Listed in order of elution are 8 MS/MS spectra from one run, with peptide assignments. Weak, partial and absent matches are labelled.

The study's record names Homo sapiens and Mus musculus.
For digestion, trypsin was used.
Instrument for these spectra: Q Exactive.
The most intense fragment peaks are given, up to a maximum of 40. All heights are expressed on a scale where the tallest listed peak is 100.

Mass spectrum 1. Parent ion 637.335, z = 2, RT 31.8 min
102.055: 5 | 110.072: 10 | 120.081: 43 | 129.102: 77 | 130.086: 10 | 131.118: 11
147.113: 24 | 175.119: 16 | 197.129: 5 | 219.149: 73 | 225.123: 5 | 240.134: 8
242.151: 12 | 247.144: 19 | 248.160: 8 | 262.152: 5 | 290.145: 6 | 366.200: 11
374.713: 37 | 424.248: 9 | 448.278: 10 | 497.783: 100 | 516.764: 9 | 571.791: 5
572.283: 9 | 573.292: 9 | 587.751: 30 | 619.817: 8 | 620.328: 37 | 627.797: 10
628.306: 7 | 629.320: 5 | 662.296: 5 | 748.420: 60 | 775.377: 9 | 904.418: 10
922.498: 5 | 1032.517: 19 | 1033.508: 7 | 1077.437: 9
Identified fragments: y1 +K at 147.113, y5 at 662.296, y6 +I at 775.377, y7 +E at 904.418, y8 +K at 1032.517, y8^2 at 516.764, b2 +LQ at 242.151, y1-H2O at 129.102, y1-NH3 at 130.086, y9-H2O^2 at 571.791, y9-NH3^2 at 572.283, b2-NH3 at 225.123, imm(E) at 102.055
Assignment: LQKEIEEQEK
Probability: 0.99

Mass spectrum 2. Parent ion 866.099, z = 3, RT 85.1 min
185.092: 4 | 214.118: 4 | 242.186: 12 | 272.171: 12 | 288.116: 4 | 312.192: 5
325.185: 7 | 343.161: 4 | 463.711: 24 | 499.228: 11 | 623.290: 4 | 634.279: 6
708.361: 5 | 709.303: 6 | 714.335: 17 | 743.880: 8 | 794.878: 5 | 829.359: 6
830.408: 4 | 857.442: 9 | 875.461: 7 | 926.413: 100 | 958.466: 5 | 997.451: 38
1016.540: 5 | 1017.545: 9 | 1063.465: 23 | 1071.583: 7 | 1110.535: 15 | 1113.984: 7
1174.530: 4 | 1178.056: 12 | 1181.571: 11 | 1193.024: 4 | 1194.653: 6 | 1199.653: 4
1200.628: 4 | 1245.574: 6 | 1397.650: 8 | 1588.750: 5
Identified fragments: y2 +PR at 272.171, y6 at 714.335, y7 +D at 829.359, y8 +P at 926.413, y8^2 at 463.711, y9 +A at 997.451, y9^2 at 499.228, y10 +L at 1110.535, y11 +A at 1181.571, y13 +SE at 1397.650, y23^2 at 1178.056, b2 +LK at 242.186, b9 at 875.461, b11 +PV at 1071.583, b14^2 +QSE at 708.361, b15^2 +A at 743.880, int(PS) at 185.092, int(SEA) at 288.116, int(PVQ) at 325.185, int(PSAS) at 343.161
Assignment: LKPSASFGSPVQSEALAPDSMSHPR
Probability: 0.90

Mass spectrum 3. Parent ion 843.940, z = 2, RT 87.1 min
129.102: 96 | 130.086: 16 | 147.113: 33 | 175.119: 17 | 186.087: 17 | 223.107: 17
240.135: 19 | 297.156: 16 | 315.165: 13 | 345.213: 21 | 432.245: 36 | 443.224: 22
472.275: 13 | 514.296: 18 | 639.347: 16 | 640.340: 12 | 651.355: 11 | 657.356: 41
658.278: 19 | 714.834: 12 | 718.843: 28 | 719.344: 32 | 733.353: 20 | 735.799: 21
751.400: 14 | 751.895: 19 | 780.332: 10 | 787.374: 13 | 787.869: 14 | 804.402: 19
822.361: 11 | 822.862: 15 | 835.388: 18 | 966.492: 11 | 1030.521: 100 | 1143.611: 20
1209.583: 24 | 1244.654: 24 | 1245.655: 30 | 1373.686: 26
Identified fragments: y1 +K at 147.113, y3 +PT at 345.213, y4 +S at 432.245, y6 +WD at 733.353, y9 +PSI at 1030.521, y10 +L at 1143.611, y11 +T at 1244.654, y12 +E at 1373.686, y13^2 +K at 751.400, b2 +GQ at 186.087, b4 +KE at 443.224, b6 +TL at 657.356, y1-H2O at 129.102, y1-NH3 at 130.086, b3-NH3 at 297.156, b6-H2O at 639.347, int(KETL) at 472.275, y11 iso1 at 1245.655
Assignment: GQKETLPSIWDSPTK
Probability: 0.99

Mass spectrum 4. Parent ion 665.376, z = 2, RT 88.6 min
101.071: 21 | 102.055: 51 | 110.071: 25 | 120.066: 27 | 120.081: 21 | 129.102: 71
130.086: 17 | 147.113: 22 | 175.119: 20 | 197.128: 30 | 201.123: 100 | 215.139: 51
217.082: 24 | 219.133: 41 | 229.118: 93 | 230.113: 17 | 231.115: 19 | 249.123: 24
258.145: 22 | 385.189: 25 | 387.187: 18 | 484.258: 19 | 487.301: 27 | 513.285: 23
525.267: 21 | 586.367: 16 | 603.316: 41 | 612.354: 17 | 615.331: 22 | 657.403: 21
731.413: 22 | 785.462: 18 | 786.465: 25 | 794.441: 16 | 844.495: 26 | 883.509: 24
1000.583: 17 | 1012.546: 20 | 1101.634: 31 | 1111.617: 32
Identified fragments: y1 +R at 175.119, y8 at 1000.583, b5 at 586.367, b6 +A at 657.403, b7 +Q at 785.462, a1 at 102.055, a2 at 215.139, imm(Q) at 101.071
Assignment: ELSKKAQQEIR
Probability: 0.70

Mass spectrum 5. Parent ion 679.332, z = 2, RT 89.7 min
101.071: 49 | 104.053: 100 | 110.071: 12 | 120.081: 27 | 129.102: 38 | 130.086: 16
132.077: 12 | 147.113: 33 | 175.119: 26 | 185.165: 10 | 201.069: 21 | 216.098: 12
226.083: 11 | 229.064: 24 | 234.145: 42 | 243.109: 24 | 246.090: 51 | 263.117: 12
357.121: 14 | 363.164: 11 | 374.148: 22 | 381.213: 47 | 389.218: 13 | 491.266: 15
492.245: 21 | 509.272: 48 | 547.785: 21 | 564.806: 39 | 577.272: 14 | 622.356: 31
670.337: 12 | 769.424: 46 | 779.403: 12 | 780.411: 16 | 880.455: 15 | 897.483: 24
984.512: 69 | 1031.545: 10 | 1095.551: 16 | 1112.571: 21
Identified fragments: y1 +K at 147.113, y2 +S at 234.145, y3 +F at 381.213, y4 +Q at 509.272, y5 +I at 622.356, y6 +F at 769.424, y7 +Q at 897.483, y8 +S at 984.512, y9 +Q at 1112.571, b2 +MN at 246.090, b3 +Q at 374.148, y1-H2O at 129.102, y1-NH3 at 130.086, y4-H2O at 491.266, y4-NH3 at 492.245, y7-NH3 at 880.455, y9-NH3 at 1095.551, y9-H2O^2 at 547.785, b2-NH3 at 229.064, b3-NH3 at 357.121, int(QS) at 216.098, int(NQ) at 243.109, int(SQF) at 363.164, int(QFI) at 389.218, imm(Q) at 101.071, imm(M) at 104.053, imm(F) at 120.081
Assignment: MNQSQFIQFSK
Probability: 0.99

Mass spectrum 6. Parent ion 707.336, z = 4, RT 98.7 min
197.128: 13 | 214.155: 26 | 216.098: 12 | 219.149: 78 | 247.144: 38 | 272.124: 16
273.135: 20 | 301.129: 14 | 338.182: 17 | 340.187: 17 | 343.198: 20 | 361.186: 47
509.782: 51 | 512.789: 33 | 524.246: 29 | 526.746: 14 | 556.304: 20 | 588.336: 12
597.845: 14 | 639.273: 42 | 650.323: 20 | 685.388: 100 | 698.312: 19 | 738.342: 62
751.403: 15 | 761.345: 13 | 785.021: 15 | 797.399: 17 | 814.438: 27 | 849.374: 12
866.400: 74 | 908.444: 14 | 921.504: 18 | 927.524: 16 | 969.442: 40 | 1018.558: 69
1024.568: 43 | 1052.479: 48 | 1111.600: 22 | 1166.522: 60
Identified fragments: y5 at 588.336, y6 +P at 685.388, y6^2 at 343.198, y7 +E at 814.438, y8 +L at 927.524, y9 +P at 1024.568, y9^2 at 512.789, y10 +S at 1111.600, y10^2 at 556.304, b3 +SAG at 216.098, y7-NH3 at 797.399, b17-H2O^2 at 849.374, int(PLE) at 340.187
Assignment: SAGTDDGFTDFKTADSVSPLEPPTKDK
Probability: 0.90
Another precursor seems to contribute: FVNWQVDGEYR [z=2] - b2 at 247.144, y2 at 338.182, b3 at 361.186, y4 at 524.246, y5 at 639.273, y6 at 738.342, y7 at 866.400, y8 at 1052.479, y9 at 1166.522

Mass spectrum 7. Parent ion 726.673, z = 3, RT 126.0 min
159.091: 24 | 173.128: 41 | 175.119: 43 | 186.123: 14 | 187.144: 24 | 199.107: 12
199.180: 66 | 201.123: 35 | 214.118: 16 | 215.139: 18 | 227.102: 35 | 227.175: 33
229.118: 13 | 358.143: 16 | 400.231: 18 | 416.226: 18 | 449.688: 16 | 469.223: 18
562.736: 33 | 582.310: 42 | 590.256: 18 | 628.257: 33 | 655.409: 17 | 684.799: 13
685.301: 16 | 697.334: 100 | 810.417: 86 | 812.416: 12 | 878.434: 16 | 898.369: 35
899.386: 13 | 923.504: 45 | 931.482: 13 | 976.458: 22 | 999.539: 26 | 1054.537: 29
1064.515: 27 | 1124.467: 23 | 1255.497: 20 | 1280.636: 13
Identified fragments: y1 +R at 175.119, y3 +MY at 469.223, y4 +L at 582.310, y5 +D at 697.334, y6 +I at 810.417, y7 +L at 923.504, y8 +M at 1054.537, y10 +PE at 1280.636, b7 at 898.369, b7^2 at 449.688, b9 +PE at 1124.467, b9^2 at 562.736, b10 +M at 1255.497, b10^2 at 628.257, b11^2 +L at 684.799, int(PE-CO) at 199.107, int(LI-CO) at 199.180, int(ID-CO) at 201.123, int(PE) at 227.102, int(LI) at 227.175, int(ID) at 229.118, int(PEM) at 358.143, b11^2 iso1 at 685.301
Assignment: MKEHQEDPEMLIDLMYR
Probability: 0.99

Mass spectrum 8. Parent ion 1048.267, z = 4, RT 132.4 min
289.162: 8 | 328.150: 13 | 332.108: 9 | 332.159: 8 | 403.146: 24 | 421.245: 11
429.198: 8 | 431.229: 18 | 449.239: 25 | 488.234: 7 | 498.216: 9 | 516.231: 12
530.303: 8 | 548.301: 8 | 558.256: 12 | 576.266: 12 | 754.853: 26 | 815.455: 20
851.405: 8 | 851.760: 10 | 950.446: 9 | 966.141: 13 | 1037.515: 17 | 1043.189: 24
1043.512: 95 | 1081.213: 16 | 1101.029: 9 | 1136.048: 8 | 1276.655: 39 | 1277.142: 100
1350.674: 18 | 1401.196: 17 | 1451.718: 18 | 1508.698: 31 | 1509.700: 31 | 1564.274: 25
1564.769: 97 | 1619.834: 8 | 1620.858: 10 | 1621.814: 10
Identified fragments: y2 +NR at 289.162, y12 at 1508.698, y12^2 at 754.853, y19^2 at 1136.048, y27^2 at 1564.274, y27^3 at 1043.189, b4 at 449.239, b9 at 950.446, b4-H2O at 431.229, b5-H2O at 530.303, a4 at 421.245, int(PET) at 328.150, int(SED) at 332.108, int(SEDA) at 403.146, int(EDAL) at 429.198, int(PETTF) at 576.266, y12 iso1 at 1509.700
Assignment: VTTFVSEDALPETTFPALASFKDTIPQTSEQKEYENR
Probability: 0.90